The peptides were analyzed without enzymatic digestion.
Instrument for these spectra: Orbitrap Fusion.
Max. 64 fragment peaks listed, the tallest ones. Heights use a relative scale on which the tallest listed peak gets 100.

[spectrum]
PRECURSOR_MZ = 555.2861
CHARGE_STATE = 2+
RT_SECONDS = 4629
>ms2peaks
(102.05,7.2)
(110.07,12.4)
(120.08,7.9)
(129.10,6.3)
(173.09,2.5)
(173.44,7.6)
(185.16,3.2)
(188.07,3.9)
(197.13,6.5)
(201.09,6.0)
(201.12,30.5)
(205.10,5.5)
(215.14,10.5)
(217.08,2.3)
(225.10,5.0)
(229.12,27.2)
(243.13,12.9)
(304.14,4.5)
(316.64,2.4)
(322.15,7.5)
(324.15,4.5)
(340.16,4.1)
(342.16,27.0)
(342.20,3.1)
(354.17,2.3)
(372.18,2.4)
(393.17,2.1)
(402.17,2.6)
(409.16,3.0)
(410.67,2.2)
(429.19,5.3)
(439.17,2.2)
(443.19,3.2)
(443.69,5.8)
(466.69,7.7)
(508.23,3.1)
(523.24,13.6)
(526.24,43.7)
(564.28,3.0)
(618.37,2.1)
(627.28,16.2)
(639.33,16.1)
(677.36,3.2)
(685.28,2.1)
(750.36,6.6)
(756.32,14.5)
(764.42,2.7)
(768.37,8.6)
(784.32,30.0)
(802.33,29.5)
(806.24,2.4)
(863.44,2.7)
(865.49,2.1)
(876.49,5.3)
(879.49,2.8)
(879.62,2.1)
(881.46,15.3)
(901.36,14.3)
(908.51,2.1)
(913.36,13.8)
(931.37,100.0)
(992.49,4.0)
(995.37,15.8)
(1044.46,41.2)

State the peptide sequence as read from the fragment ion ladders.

The precursor sits at m/z 555.2861 with charge 2+, so the neutral mass is 1108.558 Da.

We read the y series from the C-terminus, starting from water plus a proton (19.018):
y1 205.10: +186.08 = W
y2 342.16: +137.06 = H
y3 429.19: +87.03 = S
y4 526.24: +97.05 = P
y5 639.33: +113.09 = L/I
y6 768.37: +129.04 = E
y7 881.46: +113.09 = L/I
Difference between MH+ and the last y ion: 228.10 = a gap that could be D + L/I, or E + V, or M + P, or N + N

b ladder, starting at 1.007 for a proton, read from the N-terminus:
b2 229.12: +228.11 = a gap that could be D + L/I, or E + V, or M + P
b3 342.20: +113.08 = L/I

Sequence with mass gaps: [228.11 Da]LELPSHW. L is written for L/I.

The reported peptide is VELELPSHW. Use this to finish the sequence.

228.11 Da is VE, whose residues add up to 228.111.
The peptide's calculated mass is 1108.555 Da.

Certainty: 99%
Fragment ions: 102.05 is imm(E), 110.07 is imm(H), 201.12 is a2, 205.10 is y1, 229.12 is b2, 304.14 is internal-PSH-H2O, 322.15 is internal-PSH, 324.15 is y2-H2O, 342.16 is y2, 342.20 is b3, 354.17 is internal-ELE-H2O, 372.18 is internal-ELE, 429.19 is y3, 508.23 is y4-H2O, 526.24 is y4, 639.33 is y5, 750.36 is y6-H2O, 768.37 is y6, 863.44 is y7-H2O, 881.46 is y7, 992.49 is y8-H2O